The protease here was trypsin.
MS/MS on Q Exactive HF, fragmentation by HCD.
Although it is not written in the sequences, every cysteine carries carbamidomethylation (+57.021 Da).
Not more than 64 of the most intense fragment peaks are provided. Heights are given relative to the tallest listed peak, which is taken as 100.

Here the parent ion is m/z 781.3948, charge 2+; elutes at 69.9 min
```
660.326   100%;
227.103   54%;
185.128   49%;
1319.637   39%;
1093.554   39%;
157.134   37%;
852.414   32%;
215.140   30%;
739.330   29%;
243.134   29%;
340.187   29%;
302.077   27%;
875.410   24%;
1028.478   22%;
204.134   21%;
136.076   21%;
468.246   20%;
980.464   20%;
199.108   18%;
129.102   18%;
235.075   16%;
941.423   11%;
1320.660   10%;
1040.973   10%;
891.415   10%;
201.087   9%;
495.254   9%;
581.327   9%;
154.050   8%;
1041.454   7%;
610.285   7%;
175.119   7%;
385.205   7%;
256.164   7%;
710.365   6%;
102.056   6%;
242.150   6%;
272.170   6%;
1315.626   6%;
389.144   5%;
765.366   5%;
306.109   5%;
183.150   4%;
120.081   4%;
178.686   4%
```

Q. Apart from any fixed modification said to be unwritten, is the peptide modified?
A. Nope.

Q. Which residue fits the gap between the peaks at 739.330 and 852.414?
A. Observed difference: 113.084. Matching residue: leucine or isoleucine (L/I). Residue mass: 113.084.

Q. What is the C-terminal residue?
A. Lysine, written K.

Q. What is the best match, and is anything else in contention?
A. IEPELQIEDYQGK (99%)

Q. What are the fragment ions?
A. {"204.134": "y2 +GK", "495.254": "y4 +YQ", "610.285": "y5 +D", "739.330": "y6 +E", "852.414": "y7 +I", "980.464": "y8 +Q", "1093.554": "y9 +L", "1319.637": "y11 +PE", "660.326": "y11^2+", "243.134": "b2 +IE", "340.187": "b3 +P", "710.365": "b6 +ELQ", "129.102": "y1-H2O", "215.140": "a2", "199.108": "internal-EP-CO", "227.103": "internal-EP", "242.150": "internal-LQ", "468.246": "internal-PELQ", "581.327": "internal-PELQI", "102.056": "immonium E", "136.076": "immonium Y"}

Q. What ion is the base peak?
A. You are looking at y11^2+ at m/z 660.326, which corresponds to the last 11 residues (PELQIEDYQGK), charge 2+.

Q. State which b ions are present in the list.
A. b2, b3 and b6.

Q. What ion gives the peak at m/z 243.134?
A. m/z 243.134 is b2: the first 2 residues (IE), charge 1+.